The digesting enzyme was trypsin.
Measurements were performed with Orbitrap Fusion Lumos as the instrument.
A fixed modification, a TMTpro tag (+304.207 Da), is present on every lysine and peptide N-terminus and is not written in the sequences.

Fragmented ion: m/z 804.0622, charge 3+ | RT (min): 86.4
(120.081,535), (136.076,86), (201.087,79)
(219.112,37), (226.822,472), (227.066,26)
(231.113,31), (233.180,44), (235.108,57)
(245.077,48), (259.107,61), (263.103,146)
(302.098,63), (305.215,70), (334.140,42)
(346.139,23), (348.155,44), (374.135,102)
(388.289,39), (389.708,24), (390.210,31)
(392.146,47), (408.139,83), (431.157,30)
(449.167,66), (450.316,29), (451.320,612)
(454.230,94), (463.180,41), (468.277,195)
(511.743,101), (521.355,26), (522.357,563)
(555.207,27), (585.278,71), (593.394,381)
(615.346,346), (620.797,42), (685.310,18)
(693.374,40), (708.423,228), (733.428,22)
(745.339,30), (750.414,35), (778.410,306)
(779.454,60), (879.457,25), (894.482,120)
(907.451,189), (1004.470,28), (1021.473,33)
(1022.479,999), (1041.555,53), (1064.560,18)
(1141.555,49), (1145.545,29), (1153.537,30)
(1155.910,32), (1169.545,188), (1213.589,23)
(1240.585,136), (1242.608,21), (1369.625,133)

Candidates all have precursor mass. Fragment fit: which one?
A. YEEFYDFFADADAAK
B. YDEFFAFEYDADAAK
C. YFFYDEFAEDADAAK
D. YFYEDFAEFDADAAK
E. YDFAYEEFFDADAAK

Answer D: YFYEDFAEFDADAAK.

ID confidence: 0.99
Explained peaks: y1 451.320, y2 522.357, y3 593.394, y4 708.423, y5 779.454, y6 894.482, y7 1041.555, b1 468.277, b2 615.346, b3 778.410, b4 907.451, b5 1022.479, b6 1169.545, b7 1240.585, b8 1369.625, b5-H2O 1004.470, a3 750.414, a4 879.457, a6 1141.555, internal-AE 201.087, internal-FA 219.112, internal-ED-H2O 227.066, internal-DF-CO 235.108, internal-ED 245.077, internal-DF 263.103, internal-DAD 302.098, internal-DFA 334.140, internal-FAE 348.155, internal-EDF-H2O 374.135, internal-EDF 392.146, internal-YED 408.139, internal-FDAD 449.167, internal-EDFA 463.180, internal-FYED 555.207, imm F 120.081, imm Y 136.076, cleaved tag 305.215